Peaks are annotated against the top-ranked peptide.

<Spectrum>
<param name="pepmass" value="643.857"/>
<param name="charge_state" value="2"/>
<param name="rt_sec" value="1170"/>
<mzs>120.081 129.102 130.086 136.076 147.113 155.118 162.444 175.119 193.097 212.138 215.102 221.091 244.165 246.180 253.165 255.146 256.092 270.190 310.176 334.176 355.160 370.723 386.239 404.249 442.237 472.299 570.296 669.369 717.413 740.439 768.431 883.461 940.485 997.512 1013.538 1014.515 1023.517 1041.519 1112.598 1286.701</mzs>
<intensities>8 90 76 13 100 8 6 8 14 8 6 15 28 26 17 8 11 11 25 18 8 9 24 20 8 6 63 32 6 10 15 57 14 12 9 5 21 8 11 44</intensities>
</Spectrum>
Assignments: 147.113 y1, 246.180 y2, 404.249 y4, 717.413 y7, 270.190 b2, 570.296 b5, 669.369 b6, 768.431 b7, 883.461 b8, 442.237 b8(2+), 940.485 b9, 1041.519 b10, 129.102 y1-H2O, 130.086 y1-NH3, 386.239 y4-H2O, 253.165 b2-NH3, 1023.517 b10-H2O, 740.439 a7, 1013.538 a10, 1286.701 precursor, 215.102 internal DV
Sequences that fit:
- LRQGDVVDGTVK 0.99
Chemical formula: C54H95N17O19 | Theoretical neutral mass: 1285.6990 Da | Matched intensity: 75% | Cleavages seen: 8 of 11 | Protein match: S1 motif domain-containing protein (BG04_1262, A0A0B6AJK4) | Residues: 270-281 | Taxon: Priestia megaterium | Precursor neutral mass: 1285.699 Da | Order taken from the database: L1-R2, Q3-D5

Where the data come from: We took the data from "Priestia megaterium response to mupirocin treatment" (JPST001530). Biological source: Priestia megaterium NBRC 15308 = ATCC 14581. Conditions of this sample: strain: NBRC 15308 (ATCC 14581). Protease used: trypsin. MS/MS acquired on Q Exactive.